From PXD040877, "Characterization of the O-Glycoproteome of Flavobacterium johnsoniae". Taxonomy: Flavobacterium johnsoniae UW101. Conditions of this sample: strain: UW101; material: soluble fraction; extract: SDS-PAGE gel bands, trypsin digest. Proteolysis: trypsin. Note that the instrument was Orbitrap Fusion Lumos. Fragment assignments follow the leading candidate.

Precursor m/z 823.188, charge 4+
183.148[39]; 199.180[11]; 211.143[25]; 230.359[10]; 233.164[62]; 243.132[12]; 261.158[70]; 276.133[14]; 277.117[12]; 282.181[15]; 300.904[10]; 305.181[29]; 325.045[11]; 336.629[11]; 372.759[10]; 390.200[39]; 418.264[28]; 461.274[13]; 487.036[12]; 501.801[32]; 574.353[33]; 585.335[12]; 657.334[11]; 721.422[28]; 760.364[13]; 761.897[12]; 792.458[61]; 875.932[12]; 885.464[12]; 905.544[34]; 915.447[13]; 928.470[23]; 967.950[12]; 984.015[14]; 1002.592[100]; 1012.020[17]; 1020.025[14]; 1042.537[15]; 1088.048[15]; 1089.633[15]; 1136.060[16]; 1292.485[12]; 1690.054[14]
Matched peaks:
305.18  y3+
418.26  y4+
574.35  y6+
721.42  y7+
792.46  y8+
905.54  y9+
1002.59  y10+
501.80  y10++
1089.63  y11+
261.16  b2+
390.20  b3+
984.02  b18++
1136.06  b21-NH3++
233.16  a2+
183.15  int. PL-CO
211.14  int. PL
276.13  int. AFG
277.12  int. FE
282.18  int. PLA
461.27  int. LLAY
585.34  int. PLAFGV
ID: LFEVNSAEVSKHENVGLLAYSPLAFGVLTGK [0.90]
Modifications: none
Elemental formula: C151H237N37O45
Monoisotopic mass: 3288.7394 Da
Cleavages seen: 11 of 30
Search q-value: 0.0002
Protein match: Protein tas (Fjoh_0830, A5FLP8)
Protein positions: 213-243
Organism: Flavobacterium johnsoniae
Observed mass: 3288.723 Da